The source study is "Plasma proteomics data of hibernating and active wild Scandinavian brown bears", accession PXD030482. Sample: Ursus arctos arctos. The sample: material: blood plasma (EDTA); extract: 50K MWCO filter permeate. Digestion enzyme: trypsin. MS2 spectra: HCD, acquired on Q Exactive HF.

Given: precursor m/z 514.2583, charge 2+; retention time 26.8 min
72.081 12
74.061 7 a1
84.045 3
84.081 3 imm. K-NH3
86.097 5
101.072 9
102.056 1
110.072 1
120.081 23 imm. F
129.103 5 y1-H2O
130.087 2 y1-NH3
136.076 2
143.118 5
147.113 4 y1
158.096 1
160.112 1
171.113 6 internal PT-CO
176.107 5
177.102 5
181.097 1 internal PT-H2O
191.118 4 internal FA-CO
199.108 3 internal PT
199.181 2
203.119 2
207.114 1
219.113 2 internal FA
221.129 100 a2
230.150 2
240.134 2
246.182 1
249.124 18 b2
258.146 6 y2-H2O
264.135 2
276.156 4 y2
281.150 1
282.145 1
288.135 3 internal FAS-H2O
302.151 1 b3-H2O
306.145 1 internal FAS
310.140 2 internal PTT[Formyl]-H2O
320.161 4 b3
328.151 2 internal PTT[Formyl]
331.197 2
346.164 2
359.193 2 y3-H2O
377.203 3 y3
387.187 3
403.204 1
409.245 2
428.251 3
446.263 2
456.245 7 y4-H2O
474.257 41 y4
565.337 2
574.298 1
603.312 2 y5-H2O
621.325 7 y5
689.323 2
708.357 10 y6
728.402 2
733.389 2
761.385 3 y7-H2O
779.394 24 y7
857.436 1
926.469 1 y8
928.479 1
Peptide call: TFASFPTT[Formyl]K
Chance of being right: 85%
Other contenders: -
Calculated monoisotopic mass: 1026.5022 Da; Precursor mass error: -0.2 ppm; Matched intensity: 77%; Bonds covered: 8 of 8; Observed mass: 1026.502 Da